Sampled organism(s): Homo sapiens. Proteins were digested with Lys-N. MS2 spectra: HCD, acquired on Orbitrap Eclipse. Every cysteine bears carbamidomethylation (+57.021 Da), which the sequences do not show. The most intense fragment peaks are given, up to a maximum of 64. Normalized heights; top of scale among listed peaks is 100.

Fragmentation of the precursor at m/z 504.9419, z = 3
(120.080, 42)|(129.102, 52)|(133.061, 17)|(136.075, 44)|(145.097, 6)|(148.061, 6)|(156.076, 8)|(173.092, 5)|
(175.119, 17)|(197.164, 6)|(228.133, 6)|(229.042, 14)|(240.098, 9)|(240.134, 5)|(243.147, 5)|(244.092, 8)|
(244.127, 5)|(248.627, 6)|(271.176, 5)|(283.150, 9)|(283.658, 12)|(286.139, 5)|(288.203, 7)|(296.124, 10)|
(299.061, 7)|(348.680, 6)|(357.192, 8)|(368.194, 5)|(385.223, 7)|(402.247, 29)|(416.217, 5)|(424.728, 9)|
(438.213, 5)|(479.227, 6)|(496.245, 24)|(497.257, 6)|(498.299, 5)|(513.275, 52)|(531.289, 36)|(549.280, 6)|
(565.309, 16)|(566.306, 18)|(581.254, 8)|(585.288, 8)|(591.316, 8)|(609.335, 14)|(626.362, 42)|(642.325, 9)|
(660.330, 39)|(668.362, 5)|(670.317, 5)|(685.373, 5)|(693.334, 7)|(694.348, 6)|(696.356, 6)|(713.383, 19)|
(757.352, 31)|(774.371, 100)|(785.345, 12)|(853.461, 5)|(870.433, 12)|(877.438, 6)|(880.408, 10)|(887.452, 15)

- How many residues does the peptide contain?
  Number of residues: 12.

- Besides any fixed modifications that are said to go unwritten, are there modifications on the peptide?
  No modification to report.

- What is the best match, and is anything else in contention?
  1. KQQQLLNEENLR (prob. 99%)

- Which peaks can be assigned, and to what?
  120.080: b2-H2O++, 175.119: y1, 228.133: internal LN, 240.134: b2-NH3, 244.092: internal NE, 248.627: b4-NH3++, 271.176: y2-NH3, 288.203: y2, 368.194: b3-NH3, 385.223: b3, 402.247: y3, 496.245: b4-NH3, 513.275: b4, 531.289: y4, 609.335: b5-NH3, 626.362: b5, 642.325: y5-H2O, 660.330: y5, 757.352: y6-NH3, 774.371: y6, 870.433: y7-NH3, 887.452: y7